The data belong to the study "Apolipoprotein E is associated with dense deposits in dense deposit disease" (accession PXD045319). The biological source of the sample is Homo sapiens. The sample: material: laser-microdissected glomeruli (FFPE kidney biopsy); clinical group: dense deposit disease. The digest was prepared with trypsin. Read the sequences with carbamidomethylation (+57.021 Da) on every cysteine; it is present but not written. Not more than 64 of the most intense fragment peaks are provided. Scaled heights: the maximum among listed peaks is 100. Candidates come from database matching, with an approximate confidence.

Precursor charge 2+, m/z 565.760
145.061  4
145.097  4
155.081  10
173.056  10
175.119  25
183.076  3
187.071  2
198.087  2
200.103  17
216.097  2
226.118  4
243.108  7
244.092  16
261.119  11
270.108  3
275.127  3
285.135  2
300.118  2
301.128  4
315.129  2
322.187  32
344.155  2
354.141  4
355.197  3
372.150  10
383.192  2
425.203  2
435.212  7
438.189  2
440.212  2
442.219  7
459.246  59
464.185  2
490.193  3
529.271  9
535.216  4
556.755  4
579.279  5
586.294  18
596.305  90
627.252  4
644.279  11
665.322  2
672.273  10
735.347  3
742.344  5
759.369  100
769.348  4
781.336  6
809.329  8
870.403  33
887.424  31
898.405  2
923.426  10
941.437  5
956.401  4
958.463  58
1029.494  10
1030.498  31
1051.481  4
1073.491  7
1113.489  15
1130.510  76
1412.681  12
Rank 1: GDAQYHHFR (confident)
PTMs: none
Formula: C50H67N17O14
Bonds covered: 8 of 8
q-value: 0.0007
Protein: Galectin-7 (LGALS7, P47929)
Residues: 103-111
Species: Homo sapiens
Neutral mass: 1129.505 Da
Specificity: one end was not made by the enzyme
Residues whose order the peaks leave open: none
Interpreted peaks: 145.061 [a(2)], 173.056 [b(2)], 175.119 [y(1)], 187.071 [int DA], 200.103 [int AQ], 216.097 [a(3)], 244.092 [b(3)], 275.127 [int HH], 285.135 [int HF], 301.128 [int YH], 315.129 [int DAQ], 322.187 [y(2)], 344.155 [a(4)], 354.141 [b(4)-H2O], 372.150 [b(4)], 438.189 [int YHH], 442.219 [y(3)-NH3], 459.246 [y(3)], 535.216 [b(5)], 556.755 [precursor-H2O^2], 579.279 [y(4)-NH3], 596.305 [y(4)], 644.279 [a(6)], 672.273 [b(6)], 742.344 [y(5)-NH3], 759.369 [y(5)], 781.336 [a(7)], 809.329 [b(7)], 870.403 [y(6)-NH3], 887.424 [y(6)], 941.437 [y(7)-NH3], 956.401 [b(8)], 958.463 [y(7)], 1073.491 [y(8)], 1130.510 [precursor]